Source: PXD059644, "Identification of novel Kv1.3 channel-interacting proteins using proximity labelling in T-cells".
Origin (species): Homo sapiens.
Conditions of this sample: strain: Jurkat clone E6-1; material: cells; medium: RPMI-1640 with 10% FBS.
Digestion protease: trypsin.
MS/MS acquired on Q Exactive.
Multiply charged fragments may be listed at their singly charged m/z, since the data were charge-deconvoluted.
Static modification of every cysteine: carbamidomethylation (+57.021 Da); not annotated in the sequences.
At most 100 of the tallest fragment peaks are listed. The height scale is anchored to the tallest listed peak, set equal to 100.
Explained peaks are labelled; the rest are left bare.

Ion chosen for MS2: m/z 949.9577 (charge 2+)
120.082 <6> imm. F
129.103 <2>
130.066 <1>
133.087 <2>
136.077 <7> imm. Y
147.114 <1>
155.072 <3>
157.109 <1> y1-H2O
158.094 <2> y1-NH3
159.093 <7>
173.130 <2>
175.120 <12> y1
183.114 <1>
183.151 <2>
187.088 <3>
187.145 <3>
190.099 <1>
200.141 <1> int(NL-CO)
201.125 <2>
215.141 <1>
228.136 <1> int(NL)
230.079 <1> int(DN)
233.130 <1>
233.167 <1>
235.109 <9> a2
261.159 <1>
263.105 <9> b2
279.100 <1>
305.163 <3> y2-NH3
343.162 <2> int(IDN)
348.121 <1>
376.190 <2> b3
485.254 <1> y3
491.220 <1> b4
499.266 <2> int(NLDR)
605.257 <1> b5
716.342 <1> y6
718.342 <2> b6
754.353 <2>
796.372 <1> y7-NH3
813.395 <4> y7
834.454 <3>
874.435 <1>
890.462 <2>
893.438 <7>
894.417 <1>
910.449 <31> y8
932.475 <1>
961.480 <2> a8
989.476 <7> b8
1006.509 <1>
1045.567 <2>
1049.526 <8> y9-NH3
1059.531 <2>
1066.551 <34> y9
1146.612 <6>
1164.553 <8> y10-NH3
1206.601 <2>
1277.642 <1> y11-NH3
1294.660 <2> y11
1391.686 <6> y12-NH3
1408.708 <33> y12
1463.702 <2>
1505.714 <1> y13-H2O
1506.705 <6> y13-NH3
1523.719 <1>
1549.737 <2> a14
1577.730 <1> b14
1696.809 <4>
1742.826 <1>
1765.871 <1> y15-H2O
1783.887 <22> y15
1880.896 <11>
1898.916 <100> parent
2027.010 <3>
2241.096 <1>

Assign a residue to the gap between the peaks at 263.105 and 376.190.
Between the peaks lies a gap of 113.085, matching leucine or isoleucine (L/I), for which the residue mass is 113.084.

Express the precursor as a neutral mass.
1897.901 Da, where the mass equals 2 times (m/z − 1.00728).

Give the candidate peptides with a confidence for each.
DFIDNLDRPPGSSYFR (almost certain)

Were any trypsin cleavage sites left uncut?
Count: 0.

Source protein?
Rab-like protein 6 (RABL6, Q3YEC7), residues 193 to 208.